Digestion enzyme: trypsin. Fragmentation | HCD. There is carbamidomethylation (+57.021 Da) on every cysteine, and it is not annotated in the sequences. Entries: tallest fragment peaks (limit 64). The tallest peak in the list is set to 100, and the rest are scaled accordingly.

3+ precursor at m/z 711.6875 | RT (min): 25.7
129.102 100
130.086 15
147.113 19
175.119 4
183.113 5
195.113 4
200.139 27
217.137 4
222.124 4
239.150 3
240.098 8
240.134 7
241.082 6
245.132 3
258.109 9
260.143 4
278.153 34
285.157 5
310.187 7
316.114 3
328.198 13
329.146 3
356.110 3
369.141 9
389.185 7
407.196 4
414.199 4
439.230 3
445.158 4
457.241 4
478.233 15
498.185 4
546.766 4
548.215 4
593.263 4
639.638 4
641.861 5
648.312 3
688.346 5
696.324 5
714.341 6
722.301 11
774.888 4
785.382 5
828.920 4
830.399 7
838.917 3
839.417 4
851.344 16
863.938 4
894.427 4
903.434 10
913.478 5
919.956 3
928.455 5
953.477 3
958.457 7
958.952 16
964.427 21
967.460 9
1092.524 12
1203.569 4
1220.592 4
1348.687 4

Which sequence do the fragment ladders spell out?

The neutral mass is 2132.041 Da for the 3+ precursor at m/z 711.6875.

In the y series, reading runs from the C-terminus and begins at water plus a proton (19.018):
y1 147.113: +128.095 = K
y2 278.153: +131.040 = M
y3 407.196: +129.043 = E
y4 478.233: +71.037 = A
y5 593.263: +115.030 = D
y6 722.301: +129.038 = E
y7 851.344: +129.043 = E
y8 964.427: +113.083 = L/I
y9 1092.524: +128.097 = K
y10 1220.592: +128.068 = Q
y11 1348.687: +128.095 = K
Whole peptide (MH+) minus the last y ion: 784.36 = an unread stretch

Reading the b ions from the N-terminus, with a proton (1.007) as the start:
b2 200.139: +199.132 = a gap (could be A + K, in either order)
b3 328.198: +128.059 = Q
b4 457.241: +129.043 = E
b6 714.341: +257.100 = a gap (could be A + W, or C(+57.02) + P, or E + Q, in either order)
b7 785.382: +71.041 = A
b8 913.478: +128.096 = K

Sequence with mass gaps: [199.132]QE[257.100]AKQKLEEDAEMK. I and L are not distinguished.

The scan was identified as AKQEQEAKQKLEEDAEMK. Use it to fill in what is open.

The gap of 199.132 is AK, calculated 199.132.
The gap of 257.100 is QE, calculated 257.101.
The whole peptide comes to 2132.042 Da, against 2132.041 measured.

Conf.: 0.99
Annotated peaks: {"y1-H2O": 129.102, "y2": 278.153, "b2": 200.139, "y8": 964.427, "y1": 147.113, "y7": 851.344, "y16-NH3^2": 958.952, "y1-NH3": 130.086, "y4": 478.233, "b3": 328.198, "y9": 1092.524, "y6": 722.301, "y15^2": 903.434, "int(QE)": 258.109, "y16^2": 967.460, "int(QE-H2O)": 240.098, "y14-NH3^2": 830.399, "b3-H2O": 310.187, "y16-H2O^2": 958.457, "y3-H2O": 389.185, "b6": 714.341, "b2-NH3": 183.113, "b6-H2O": 696.324, "b16^2": 928.455, "b8": 913.478, "b7": 785.382, "b11^2": 641.861, "y5": 593.263, "y15-H2O^2": 894.427, "b15^2": 863.938, "y13^2": 774.888, "y10": 1220.592, "b4": 457.241, "y14^2 13C": 839.417, "y9^2": 546.766, "y3": 407.196, "y11": 1348.687, "int(EEDA)": 445.158, "y2-H2O": 260.143, "b4-H2O": 439.230, "y14^2": 838.917, "int(EDA)": 316.114, "int(QEA)": 329.146}